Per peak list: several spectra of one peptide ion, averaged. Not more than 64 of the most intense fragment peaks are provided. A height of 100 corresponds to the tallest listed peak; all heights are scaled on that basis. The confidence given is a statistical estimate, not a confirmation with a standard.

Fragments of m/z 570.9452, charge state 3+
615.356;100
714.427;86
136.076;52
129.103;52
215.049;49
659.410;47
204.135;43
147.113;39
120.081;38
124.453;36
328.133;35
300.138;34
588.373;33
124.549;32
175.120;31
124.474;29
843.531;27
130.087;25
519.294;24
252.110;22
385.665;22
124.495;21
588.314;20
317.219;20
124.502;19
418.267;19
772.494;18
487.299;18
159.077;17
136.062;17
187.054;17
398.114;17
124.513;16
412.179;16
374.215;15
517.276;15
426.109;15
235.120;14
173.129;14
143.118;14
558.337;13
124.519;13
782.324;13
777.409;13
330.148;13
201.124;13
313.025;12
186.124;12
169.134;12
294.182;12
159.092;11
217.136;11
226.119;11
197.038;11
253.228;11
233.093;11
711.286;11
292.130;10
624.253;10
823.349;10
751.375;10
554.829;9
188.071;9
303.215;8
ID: SS[Phospho]YANHQALAGLTLGK
Est. probability: 55%
Runners-up: S[Phospho]SYANHQALAGLTLGK [35%]; SSY[Phospho]ANHQALAGLTLGK [5%]
From protein: NADPH-dependent 7-cyano-7-deazaguanine reductase (queF, Q46920)
Explained peaks (best match):
- y1-H2O, 129.103
- y1-NH3, 130.087
- imm Y, 136.076
- y1, 147.113
- y2-H2O, 186.124
- y4-NH3++, 201.124
- y2, 204.135
- y3, 317.219
- b7-H3PO4++, 385.665
- y4, 418.267
- y11++, 554.829
- y6, 588.373
- y7, 659.410
- y8, 772.494
- y9, 843.531

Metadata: Species: Escherichia coli. Tandem mass spectra were obtained by HCD.